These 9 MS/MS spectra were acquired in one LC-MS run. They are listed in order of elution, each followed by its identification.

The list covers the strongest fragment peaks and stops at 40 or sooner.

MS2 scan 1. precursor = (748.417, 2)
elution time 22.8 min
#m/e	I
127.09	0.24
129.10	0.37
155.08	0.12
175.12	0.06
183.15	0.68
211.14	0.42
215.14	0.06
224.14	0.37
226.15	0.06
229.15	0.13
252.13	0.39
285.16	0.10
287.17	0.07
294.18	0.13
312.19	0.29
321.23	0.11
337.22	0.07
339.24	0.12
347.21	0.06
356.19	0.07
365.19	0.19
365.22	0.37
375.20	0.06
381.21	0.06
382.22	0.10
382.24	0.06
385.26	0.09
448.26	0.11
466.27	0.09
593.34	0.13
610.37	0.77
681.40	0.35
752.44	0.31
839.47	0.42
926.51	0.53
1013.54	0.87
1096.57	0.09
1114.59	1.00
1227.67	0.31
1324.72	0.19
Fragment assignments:
y2: 229.15
y3: 385.26
y5: 610.37
y6: 681.40
y7: 752.44
y8: 839.47
y9: 926.51
y10: 1013.54
y11: 1114.59
y12: 1227.67
y13: 1324.72
b3: 382.24
y2-H2O: 211.14
y5-NH3: 593.34
y11-H2O: 1096.57
b2-NH3: 252.13
b3-NH3: 365.22
b4-NH3: 466.27
int. LT: 215.14
int. PLT-H2O: 294.18
int. PLT: 312.19
int. PQR: 382.22
Peptide: [+43.0058]-KPLTSSSAAPQRPI [very strong]

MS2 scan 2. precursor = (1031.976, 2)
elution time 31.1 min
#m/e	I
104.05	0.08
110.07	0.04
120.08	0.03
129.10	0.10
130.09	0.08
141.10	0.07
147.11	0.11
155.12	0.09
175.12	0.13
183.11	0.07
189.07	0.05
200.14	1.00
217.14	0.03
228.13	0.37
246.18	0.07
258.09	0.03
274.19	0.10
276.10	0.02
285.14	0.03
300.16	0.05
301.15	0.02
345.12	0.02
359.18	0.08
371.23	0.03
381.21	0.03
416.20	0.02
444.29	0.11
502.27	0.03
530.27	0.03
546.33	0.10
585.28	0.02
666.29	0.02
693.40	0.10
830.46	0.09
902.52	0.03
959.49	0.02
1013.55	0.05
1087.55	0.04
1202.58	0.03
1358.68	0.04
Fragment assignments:
y1: 147.11
y2: 246.18
y5: 546.33
y6: 693.40
y7: 830.46
y8: 959.49
y9: 1087.55
y10: 1202.58
y12: 1358.68
b2: 228.13
b3: 359.18
b4: 416.20
y1-H2O: 129.10
y1-NH3: 130.09
a2: 200.14
int. MG: 189.07
int. MGS-H2O: 258.09
int. MGS: 276.10
int. HF: 285.14
int. SNV: 301.15
imm M: 104.05
imm H: 110.07
imm F: 120.08
Peptide: NIMGSSN[+0.9840]GVDQEHFSNVVK [very strong]

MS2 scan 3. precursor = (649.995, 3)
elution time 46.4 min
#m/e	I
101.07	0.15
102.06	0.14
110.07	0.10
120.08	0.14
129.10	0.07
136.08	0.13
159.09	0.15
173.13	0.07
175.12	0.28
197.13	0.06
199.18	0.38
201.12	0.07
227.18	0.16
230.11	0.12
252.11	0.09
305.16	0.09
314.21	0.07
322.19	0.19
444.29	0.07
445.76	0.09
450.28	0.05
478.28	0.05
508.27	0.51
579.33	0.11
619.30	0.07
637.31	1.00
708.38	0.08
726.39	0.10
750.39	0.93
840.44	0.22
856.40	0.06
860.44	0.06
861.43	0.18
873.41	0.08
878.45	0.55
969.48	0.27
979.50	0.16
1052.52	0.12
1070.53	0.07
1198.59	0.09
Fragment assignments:
y1: 175.12
y2: 322.19
y3: 508.27
y4: 637.31
y5: 750.39
y6: 878.45
y7: 979.50
b2: 227.18
b4: 478.28
b5: 579.33
b6: 726.39
b7: 840.44
b8: 969.48
b9: 1070.53
b10: 1198.59
y2-NH3: 305.16
y4-H2O: 619.30
y6-H2O: 860.44
y6-NH3: 861.43
b6-H2O: 708.38
b9-H2O: 1052.52
a2: 199.18
a4: 450.28
int. TQ: 230.11
int. NH: 252.11
imm Q: 101.07
imm E: 102.06
imm H: 110.07
imm F: 120.08
imm W: 159.09
Peptide: LLNHTFNETQIEWFR [very strong]

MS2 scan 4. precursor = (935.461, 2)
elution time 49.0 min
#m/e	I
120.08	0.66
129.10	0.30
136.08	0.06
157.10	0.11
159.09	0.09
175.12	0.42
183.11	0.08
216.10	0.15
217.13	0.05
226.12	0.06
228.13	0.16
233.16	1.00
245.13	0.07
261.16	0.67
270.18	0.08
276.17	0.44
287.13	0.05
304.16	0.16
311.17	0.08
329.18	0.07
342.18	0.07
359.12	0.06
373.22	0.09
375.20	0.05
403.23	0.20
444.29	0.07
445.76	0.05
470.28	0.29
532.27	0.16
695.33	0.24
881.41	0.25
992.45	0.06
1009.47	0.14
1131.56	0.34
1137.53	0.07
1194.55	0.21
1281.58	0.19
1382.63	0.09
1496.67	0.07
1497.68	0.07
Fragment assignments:
y1: 175.12
y2: 304.16
y3: 403.23
y4: 532.27
y5: 695.33
y6: 881.41
y7: 1009.47
y8: 1137.53
y9: 1194.55
y10: 1281.58
y11: 1382.63
y12: 1496.67
b2: 261.16
y2-NH3: 287.13
y7-NH3: 992.45
b4-H2O: 470.28
a2: 233.16
int. NT: 216.10
int. LN: 228.13
int. LNT-H2O: 311.17
int. LNT: 329.18
int. FLN: 375.20
imm F: 120.08
imm Y: 136.08
imm W: 159.09
y12 isotope: 1497.68
Peptide: LFLNTSGQQWYEVER [very strong]

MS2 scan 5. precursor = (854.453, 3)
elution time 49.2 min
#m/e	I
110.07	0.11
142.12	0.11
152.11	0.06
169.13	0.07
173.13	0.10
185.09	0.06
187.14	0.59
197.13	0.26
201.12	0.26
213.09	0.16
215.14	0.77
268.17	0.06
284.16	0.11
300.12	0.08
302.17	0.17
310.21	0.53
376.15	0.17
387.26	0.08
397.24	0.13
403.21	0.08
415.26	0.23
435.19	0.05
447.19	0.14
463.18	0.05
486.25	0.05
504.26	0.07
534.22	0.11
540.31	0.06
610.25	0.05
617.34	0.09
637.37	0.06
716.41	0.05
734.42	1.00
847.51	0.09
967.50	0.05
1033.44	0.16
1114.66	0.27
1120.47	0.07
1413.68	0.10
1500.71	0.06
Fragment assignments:
y5: 540.31
y6: 637.37
y7: 734.42
y8: 847.51
y11: 1114.66
b2: 215.14
b4: 415.26
y7-H2O: 716.41
b2-H2O: 197.13
b3-H2O: 310.21
b4-H2O: 397.24
a2: 187.14
a4: 387.26
int. IS-CO: 173.13
int. SP: 185.09
int. IS: 201.12
int. PD: 213.09
int. PGI: 268.17
int. TIS-H2O: 284.16
int. SPD: 300.12
int. TIS: 302.17
int. PDY: 376.15
int. PPHA: 403.21
int. PDYA: 447.19
int. SPDY: 463.18
int. PPHAT: 504.26
int. PDYAY: 610.25
int. PPHATL: 617.34
imm H: 110.07
Peptide: LTISPDYAYGATGHPGIIPPHATLV [strong]

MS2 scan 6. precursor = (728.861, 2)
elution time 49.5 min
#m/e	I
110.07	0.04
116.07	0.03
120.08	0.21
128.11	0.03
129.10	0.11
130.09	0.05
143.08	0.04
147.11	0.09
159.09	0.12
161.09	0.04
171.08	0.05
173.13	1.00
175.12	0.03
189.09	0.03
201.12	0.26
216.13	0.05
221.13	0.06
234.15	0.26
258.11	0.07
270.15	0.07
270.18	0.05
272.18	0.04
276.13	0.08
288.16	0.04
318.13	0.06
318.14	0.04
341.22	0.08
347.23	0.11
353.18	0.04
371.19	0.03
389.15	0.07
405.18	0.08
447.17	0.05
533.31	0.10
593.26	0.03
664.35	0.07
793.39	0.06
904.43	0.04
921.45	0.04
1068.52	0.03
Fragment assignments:
y1: 147.11
y2: 234.15
y3: 347.23
y4: 533.31
y5: 664.35
y6: 793.39
y7: 921.45
y8: 1068.52
b2: 201.12
b3: 288.16
y1-H2O: 129.10
y1-NH3: 130.09
y2-H2O: 216.13
y7-NH3: 904.43
b3-H2O: 270.15
b4-H2O: 371.19
a2: 173.13
int. ST-CO: 161.09
int. ST-H2O: 171.08
int. ST: 189.09
int. QQ[+0.9840]: 258.11
int. FQ: 276.13
int. MW: 318.13
int. QQ[+0.9840]M: 389.15
int. FQQ[+0.9840]: 405.18
int. Q[+0.9840]MW: 447.17
imm F: 120.08
imm W: 159.09
Peptide: SLSTFQQ[+0.9840]MWISK [very strong]

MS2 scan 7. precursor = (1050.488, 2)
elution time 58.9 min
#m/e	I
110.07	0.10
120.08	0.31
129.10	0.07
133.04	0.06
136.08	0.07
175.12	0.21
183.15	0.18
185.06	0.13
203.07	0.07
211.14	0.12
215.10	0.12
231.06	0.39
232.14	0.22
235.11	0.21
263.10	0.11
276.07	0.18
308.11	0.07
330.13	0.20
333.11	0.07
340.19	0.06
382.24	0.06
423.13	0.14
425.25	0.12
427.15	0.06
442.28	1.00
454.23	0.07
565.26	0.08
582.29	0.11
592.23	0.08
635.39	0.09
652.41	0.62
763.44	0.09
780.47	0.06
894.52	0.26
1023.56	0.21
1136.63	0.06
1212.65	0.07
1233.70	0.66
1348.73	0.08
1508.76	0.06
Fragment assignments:
y1: 175.12
y2: 232.14
y4: 442.28
y6: 652.41
y7: 780.47
y8: 894.52
y9: 1023.56
y11: 1233.70
y12: 1348.73
y13: 1508.76
b2: 231.06
b3: 330.13
b5: 592.23
y4-NH3: 425.25
y6-NH3: 635.39
y7-NH3: 763.44
b4-H2O: 427.15
a2: 203.07
int. PL-CO: 183.15
int. PL: 211.14
int. DV: 215.10
int. DF-CO: 235.11
int. DF: 263.10
int. C[+57.0215]D: 276.07
int. FC[+57.0215]: 308.11
int. PLE: 340.19
int. DFC[+57.0215]: 423.13
int. PLEN: 454.23
int. PLENQ: 582.29
imm F: 120.08
imm C(cam): 133.04
Peptide: DDVDFC[+57.0215]DPLENQPLPLGR [very strong]

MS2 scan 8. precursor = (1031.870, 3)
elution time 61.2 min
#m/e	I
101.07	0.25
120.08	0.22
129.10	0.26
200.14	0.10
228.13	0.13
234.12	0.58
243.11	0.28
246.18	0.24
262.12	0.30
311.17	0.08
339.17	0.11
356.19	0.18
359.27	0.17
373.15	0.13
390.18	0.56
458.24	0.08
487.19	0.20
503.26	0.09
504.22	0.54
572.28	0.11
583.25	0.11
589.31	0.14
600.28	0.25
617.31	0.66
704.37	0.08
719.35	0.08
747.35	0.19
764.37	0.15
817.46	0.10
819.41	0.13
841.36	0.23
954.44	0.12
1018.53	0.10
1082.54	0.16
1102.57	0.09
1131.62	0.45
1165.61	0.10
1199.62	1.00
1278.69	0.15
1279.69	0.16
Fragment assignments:
y2: 246.18
y3: 359.27
y7: 819.41
y9++: 503.26
y10: 1102.57
y11: 1199.62
y22++: 1165.61
b2: 262.12
b3: 390.18
b4: 504.22
b5: 617.31
b6: 764.37
b3-NH3: 373.15
b4-NH3: 487.19
b5-NH3: 600.28
b6-NH3: 747.35
a2: 234.12
a5: 589.31
int. NI-CO: 200.14
int. NI: 228.13
int. QN: 243.11
int. QNI: 356.19
imm Q: 101.07
imm F: 120.08
Peptide: NFQNIFPPSATLHLSNIPPSVSEEDLKV [strong]

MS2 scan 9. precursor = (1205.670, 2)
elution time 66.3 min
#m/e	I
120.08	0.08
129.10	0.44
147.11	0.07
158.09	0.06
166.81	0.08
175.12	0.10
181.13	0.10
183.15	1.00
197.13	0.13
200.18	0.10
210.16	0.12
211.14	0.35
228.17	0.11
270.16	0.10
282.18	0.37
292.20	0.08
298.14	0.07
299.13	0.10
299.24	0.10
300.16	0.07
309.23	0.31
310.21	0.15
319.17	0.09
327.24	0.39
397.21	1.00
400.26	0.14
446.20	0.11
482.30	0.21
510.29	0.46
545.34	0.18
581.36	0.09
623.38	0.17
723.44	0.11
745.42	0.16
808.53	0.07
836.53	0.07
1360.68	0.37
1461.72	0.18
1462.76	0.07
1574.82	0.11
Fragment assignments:
y1: 175.12
y3: 319.17
y5: 545.34
y7: 745.42
y12: 1360.68
y13: 1461.72
y14: 1574.82
b2: 228.17
b3: 327.24
b7: 723.44
b8: 836.53
y1-NH3: 158.09
b2-H2O: 210.16
b2-NH3: 211.14
b3-H2O: 309.23
b3-NH3: 310.21
a2: 200.18
a3: 299.24
a8: 808.53
int. PLA: 282.18
int. LAD: 300.16
int. PLAD: 397.21
int. PLADI: 510.29
int. PLADII: 623.38
imm F: 120.08
Peptide: KVVPLADIITPNQFEAELLSGR [strong]

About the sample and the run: Sample source (organism): Homo sapiens. The sample: clinical group: histologically normal; time: adult; material: monocytes; extract: basic reversed-phase peptide fractionation; method: basic reversed-phase fractionation, LTQ Orbitrap Velos; fraction: 01. Fragment ions were generated by HCD.